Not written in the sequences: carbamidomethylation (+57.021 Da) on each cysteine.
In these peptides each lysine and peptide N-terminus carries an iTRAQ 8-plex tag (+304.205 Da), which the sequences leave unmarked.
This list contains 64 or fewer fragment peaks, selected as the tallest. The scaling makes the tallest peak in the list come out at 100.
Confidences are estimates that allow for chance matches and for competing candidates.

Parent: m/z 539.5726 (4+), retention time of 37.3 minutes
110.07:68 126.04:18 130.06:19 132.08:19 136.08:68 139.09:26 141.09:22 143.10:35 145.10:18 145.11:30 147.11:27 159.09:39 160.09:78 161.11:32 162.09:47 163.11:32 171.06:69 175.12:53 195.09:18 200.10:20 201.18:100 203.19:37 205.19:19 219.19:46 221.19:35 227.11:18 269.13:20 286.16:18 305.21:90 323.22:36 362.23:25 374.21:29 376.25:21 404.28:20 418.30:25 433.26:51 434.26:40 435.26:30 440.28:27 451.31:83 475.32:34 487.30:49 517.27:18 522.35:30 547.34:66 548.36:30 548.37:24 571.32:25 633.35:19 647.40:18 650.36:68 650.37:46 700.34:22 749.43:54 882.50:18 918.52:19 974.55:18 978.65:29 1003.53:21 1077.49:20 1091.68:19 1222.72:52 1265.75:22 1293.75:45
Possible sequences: {"QLKDEAIVYLAQR": "99%"}
Modifications: only the fixed ones | Chemical formula: C83[13C]14H163N25[15N]2O27 | Precursor mass error: -0.4 ppm | Share of listed intensity explained: 29% | Backbone bonds with an ion: 10 of 12 | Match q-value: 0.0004 | Protein match: F-box/LRR-repeat protein 15 (Fbxl15, Q91W61) | Residues: 178-190 | Organism: Mus musculus | Order taken from the database: L2-K3, A11-Q12
Assignments: 305.21 (whole tag) | 650.36 (y5) | 136.08 (imm(Y)) | 547.34 (b4^2+) | 749.43 (y6) | 175.12 (y1) | 1222.72 (b5) | 433.26 (b1) | 487.30 (y4) | 1293.75 (b6) | 374.21 (y3) | 978.65 (b3)

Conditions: Taxonomy: Mus musculus. Sample conditions: material: cultured fibroblast cells; time: 24 h treatment; medium: DMEM with 10% fetal bovine serum; mixed in run: normal NIH-3T3 and Ras-transformed NIH-3T3 cells treated with vehicle (DMSO), geldanamycin, PU-H71 or pochoxime A. The digestion used trypsin. Run on TripleTOF 5600.